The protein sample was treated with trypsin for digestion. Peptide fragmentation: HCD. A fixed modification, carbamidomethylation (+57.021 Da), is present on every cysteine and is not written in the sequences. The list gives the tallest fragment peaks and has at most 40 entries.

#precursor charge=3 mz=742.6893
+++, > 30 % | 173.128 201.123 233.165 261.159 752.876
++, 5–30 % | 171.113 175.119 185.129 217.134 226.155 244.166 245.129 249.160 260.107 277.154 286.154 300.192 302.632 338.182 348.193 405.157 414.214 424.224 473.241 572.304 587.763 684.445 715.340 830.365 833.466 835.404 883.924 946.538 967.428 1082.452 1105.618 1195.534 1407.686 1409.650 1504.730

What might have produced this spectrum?
  TVVCPFIDVIDHDTFEYR (99%)

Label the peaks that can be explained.
m/z 173.128: a2
m/z 175.119: y1
m/z 201.123: b2
m/z 217.134: int(PF-CO)
m/z 233.165: int(FI-CO)
m/z 245.129: int(PF)
m/z 260.107: int(VC)
m/z 261.159: int(FI)
m/z 300.192: b3
m/z 338.182: y2
m/z 405.157: int(CPF)
m/z 473.241: int(PFID)
m/z 572.304: int(PFIDV)
m/z 715.340: y5
m/z 830.365: y6
m/z 835.404: y13²⁺
m/z 883.924: y14²⁺
m/z 967.428: y7
m/z 1082.452: y8
m/z 1195.534: y9